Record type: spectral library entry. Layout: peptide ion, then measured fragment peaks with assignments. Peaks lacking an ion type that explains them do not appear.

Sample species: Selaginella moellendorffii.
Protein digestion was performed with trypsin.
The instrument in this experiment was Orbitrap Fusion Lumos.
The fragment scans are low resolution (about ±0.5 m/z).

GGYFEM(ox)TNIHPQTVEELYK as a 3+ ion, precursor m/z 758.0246
622.62 33 y10(2+)
666.13 52 y16(3+)
679.33 19 y11(2+)
701.25 9 b6
720.33 31 y17(3+)
786.72 38 y13(2+)
860.34 54 y14(2+)
861.07 10 b15(2+)
924.89 100 y15(2+)
998.41 59 y16(2+)
Est. probability: 0.99

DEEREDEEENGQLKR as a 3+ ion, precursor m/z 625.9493
358.39 41 y6(2+)
423.21 26 y7(2+)
543.17 34 y9-H2O(2+)
544.77 100 y4
551.83 39 y9(2+)
587.83 71 y14(3+)
601.66 64 y5
774.46 36 b6
903.64 74 b7
904.59 33 b7 iso1
1032.61 45 b8
1033.71 28 b8 iso1
1161.73 42 b9
1162.79 26 b9 iso1
Est. probability: 0.99

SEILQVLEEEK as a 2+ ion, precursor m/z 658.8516
330.28 19 b3
534.34 49 y4
554.46 22 b5-NH3
647.53 56 y5
649.78 100 precursor-H2O(2+)
746.56 50 y6
783.71 32 b7
874.72 84 y7
875.67 41 y7 iso1
912.75 20 b8
987.88 39 y8
1100.88 30 y9
1170.93 26 b10
Est. probability: 0.99

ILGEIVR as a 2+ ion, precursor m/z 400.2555
199.20 16 a2
227.24 18 b2
387.37 3 y3
413.41 2 b4
573.48 100 y5
574.40 35 y5 iso1
686.62 9 y6
Est. probability: 0.99

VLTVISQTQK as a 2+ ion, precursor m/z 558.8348
376.39 3 y3
395.38 6 b4-H2O
413.29 5 b4
452.82 3 y8(2+)
504.41 5 y4
508.46 3 b5-H2O
526.46 11 b5
527.54 4 b5 iso1
550.11 100 precursor-H2O(2+)
591.41 19 y5
592.43 5 y5 iso1
704.50 17 y6
705.48 7 y6 iso1
741.69 3 b7
803.62 7 y7
804.61 3 y7 iso1
904.67 22 y8
905.66 11 y8 iso1
970.77 3 b9
Est. probability: 0.99